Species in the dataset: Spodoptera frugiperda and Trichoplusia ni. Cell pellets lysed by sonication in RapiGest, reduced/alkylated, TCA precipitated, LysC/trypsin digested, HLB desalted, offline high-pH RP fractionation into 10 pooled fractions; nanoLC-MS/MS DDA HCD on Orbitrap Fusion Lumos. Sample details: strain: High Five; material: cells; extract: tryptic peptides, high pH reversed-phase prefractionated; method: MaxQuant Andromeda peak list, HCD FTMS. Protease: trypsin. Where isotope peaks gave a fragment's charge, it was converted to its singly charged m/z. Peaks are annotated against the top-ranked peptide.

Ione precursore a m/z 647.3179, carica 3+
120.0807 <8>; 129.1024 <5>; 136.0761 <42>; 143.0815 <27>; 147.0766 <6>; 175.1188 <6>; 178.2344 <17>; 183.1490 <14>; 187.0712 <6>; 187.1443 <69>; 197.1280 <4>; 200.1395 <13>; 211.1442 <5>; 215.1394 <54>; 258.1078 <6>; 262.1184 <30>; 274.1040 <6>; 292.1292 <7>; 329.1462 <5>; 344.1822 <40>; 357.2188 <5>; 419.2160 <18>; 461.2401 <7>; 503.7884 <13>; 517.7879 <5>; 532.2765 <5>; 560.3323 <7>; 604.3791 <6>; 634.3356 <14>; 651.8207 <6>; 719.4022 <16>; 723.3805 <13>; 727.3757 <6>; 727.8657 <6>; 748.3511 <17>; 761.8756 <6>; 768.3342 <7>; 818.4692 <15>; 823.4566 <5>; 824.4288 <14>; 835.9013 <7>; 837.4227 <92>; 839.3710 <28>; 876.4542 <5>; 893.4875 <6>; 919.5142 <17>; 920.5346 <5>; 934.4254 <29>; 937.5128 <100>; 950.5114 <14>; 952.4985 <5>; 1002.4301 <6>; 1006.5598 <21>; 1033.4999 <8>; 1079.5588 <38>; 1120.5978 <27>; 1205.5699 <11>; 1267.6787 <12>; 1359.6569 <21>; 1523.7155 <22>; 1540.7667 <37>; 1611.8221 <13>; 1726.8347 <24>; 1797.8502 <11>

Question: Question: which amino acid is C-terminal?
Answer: Arginine, written R.

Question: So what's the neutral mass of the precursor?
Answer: By the relation M = (m/z − 1.00728) × 3, M is 1938.932 Da.

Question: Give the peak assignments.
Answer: y1 (175.1188), y5 (604.3791), y6 (719.4022), y7 (818.4692), y8 (919.5142), y9 (1006.5598), y9(2+) (503.7884), y10 (1120.5978), y11 (1267.6787), y11(2+) (634.3356), y13(2+) (727.3757), y14 (1540.7667), y15 (1611.8221), y16 (1726.8347), y17 (1797.8502), b2 (143.0815), b4 (329.1462), y3-17(2+) (200.1395), y14-17 (1523.7155), y14-18(2+) (761.8756), int(AAD) (258.1078), int(DAS) (274.1040), immonium F (120.0807)

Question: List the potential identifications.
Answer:
1. AAADASN(deam)AFNSTVDSTLKR (probable)

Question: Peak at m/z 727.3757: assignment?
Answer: m/z 727.3757 = y13(2+); the last 13 residues (NAFNSTVDSTLKR), charge 2+.

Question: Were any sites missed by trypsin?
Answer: The chain stayed uncut after K18, which makes 1.

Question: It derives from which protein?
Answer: Perilipin-4-like isoform X1 (LOC113502218, A0A7E5WFK9, Trichoplusia ni), residues 1035 to 1053.

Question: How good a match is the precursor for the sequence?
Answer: From the calculated m/z, 647.3167, an error of +1.8 ppm follows.